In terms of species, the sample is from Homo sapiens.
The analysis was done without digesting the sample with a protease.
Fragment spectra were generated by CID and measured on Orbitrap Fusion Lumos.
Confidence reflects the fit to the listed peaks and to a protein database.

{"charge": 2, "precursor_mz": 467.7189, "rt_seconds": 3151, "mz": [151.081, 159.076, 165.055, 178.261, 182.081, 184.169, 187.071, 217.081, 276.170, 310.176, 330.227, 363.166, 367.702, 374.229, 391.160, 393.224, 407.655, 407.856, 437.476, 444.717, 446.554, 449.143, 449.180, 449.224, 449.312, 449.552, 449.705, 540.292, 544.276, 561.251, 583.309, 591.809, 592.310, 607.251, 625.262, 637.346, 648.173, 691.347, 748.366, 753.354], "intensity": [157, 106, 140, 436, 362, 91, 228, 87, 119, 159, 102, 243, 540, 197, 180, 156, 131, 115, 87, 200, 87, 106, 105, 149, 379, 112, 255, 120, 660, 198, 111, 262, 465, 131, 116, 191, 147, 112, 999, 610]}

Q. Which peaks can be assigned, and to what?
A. 182.081 = y1+ | 310.176 = y2+ | 544.276 = y4+ | 691.347 = y5+ | 748.366 = y6+ | 187.071 = b2+ | 391.160 = b4+ | 625.262 = b6+ | 753.354 = b7+ | 607.251 = b6-H2O+ | 159.076 = a2+ | 363.166 = a4+ | 276.170 = internal FK

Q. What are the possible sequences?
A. GEGFSFKY
Confidence in the match: 99%

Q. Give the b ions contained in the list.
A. b2, b4, b6 and b7.

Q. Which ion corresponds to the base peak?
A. The signal at m/z 748.366 is annotated y6+: the last 6 residues (GFSFKY), charge 1+.

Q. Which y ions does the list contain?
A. y1, y2, y4, y5 and y6.

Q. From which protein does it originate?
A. Matrix-remodeling-associated protein 7 (MXRA7, P84157), residues 136 to 143.